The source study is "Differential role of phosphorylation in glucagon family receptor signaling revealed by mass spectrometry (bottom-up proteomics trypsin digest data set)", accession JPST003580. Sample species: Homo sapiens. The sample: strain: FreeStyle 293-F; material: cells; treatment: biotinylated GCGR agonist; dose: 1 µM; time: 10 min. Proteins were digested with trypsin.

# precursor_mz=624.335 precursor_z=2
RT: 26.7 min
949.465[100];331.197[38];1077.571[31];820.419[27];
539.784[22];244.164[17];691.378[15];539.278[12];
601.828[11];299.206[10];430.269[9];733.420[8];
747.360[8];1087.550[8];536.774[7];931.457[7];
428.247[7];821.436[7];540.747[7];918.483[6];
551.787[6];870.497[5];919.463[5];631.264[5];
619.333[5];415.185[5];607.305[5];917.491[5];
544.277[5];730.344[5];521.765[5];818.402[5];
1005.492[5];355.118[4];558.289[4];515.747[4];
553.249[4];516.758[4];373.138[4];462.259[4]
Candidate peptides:
1) (+57.02)-IKEENFVSPK (0.85)
Mods: carbamidomethylation on the N-terminus; Share of listed intensity explained: 62%; Bonds covered: 7 of 9; Taxon: Homo sapiens
Peak assignments: 244.164 (y2), 299.206 (b2), 331.197 (y3), 428.247 (b3), 430.269 (y4), 539.278 (y9^2+), 691.378 (y6), 818.402 (b6), 820.419 (y7), 931.457 (y8-18), 949.465 (y8), 1077.571 (y9)